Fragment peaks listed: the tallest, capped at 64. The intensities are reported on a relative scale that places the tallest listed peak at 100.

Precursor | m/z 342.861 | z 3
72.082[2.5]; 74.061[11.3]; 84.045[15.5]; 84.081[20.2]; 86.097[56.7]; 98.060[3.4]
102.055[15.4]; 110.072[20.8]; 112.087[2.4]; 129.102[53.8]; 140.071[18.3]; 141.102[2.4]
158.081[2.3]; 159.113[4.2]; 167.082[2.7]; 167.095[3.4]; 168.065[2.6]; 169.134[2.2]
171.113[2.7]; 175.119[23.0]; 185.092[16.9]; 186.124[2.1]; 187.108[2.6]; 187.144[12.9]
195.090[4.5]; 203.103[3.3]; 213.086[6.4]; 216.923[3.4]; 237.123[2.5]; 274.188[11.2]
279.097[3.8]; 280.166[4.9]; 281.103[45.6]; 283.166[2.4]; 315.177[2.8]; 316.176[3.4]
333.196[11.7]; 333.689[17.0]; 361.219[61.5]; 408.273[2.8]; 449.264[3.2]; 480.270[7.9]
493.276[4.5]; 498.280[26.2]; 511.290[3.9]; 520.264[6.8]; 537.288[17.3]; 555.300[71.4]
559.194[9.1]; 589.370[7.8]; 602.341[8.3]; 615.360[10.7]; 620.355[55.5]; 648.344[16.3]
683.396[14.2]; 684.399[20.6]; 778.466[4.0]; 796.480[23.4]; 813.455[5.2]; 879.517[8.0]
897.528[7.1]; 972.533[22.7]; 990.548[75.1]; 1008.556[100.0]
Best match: ETIKGHSVR
P(correct): 0.99
PTMs: none
Formula: C43H75N15O14
Share of listed intensity explained: 47%
Backbone bonds with an ion: 8 of 8
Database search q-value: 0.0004
Source protein: Threonylcarbamoyladenosine tRNA methylthiotransferase (CDKAL1, Q5VV42)
Protein's organism: Homo sapiens
Stretches of unproven order: none
Fragment ions:
72.082[2.5] [imm V]; 74.061[11.3] [imm T]; 84.045[15.5] [imm E-H2O]; 84.081[20.2] [imm K-NH3]; 86.097[56.7] [imm L/I]; 98.060[3.4] [unassigned]
102.055[15.4] [a1]; 110.072[20.8] [imm H]; 112.087[2.4] [imm R-NH3]; 129.102[53.8] [unassigned]; 140.071[18.3] [unassigned]; 141.102[2.4] [unassigned]
158.081[2.3] [unassigned]; 159.113[4.2] [internal SV-CO]; 167.082[2.7] [unassigned]; 167.095[3.4] [unassigned]; 168.065[2.6] [unassigned]; 169.134[2.2] [unassigned]
171.113[2.7] [unassigned]; 175.119[23.0] [y1]; 185.092[16.9] [unassigned]; 186.124[2.1] [internal KG]; 187.108[2.6] [internal SV]; 187.144[12.9] [unassigned]
195.090[4.5] [internal GH]; 203.103[3.3] [a2]; 213.086[6.4] [b2-H2O]; 216.923[3.4] [unassigned]; 237.123[2.5] [unassigned]; 274.188[11.2] [y2]
279.097[3.8] [unassigned]; 280.166[4.9] [unassigned]; 281.103[45.6] [unassigned]; 283.166[2.4] [unassigned]; 315.177[2.8] [unassigned]; 316.176[3.4] [unassigned]
333.196[11.7] [y6-H2O++]; 333.689[17.0] [unassigned]; 361.219[61.5] [y3]; 408.273[2.8] [unassigned]; 449.264[3.2] [y8++]; 480.270[7.9] [y4-H2O]
493.276[4.5] [unassigned]; 498.280[26.2] [y4]; 511.290[3.9] [b5-H2O]; 520.264[6.8] [unassigned]; 537.288[17.3] [y5-H2O]; 555.300[71.4] [y5]
559.194[9.1] [unassigned]; 589.370[7.8] [unassigned]; 602.341[8.3] [unassigned]; 615.360[10.7] [unassigned]; 620.355[55.5] [unassigned]; 648.344[16.3] [b6-H2O]
683.396[14.2] [y6]; 684.399[20.6] [unassigned]; 778.466[4.0] [y7-H2O]; 796.480[23.4] [y7]; 813.455[5.2] [unassigned]; 879.517[8.0] [y8-H2O]
897.528[7.1] [y8]; 972.533[22.7] [unassigned]; 990.548[75.1] [unassigned]; 1008.556[100.0] [unassigned]

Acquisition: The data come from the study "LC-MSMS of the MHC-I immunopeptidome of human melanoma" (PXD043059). Organism: Homo sapiens. Conditions of this sample: extract: MHC class I immunoprecipitated peptides. Proteolytic digestion was not part of the sample preparation. The instrument used was orbitrap.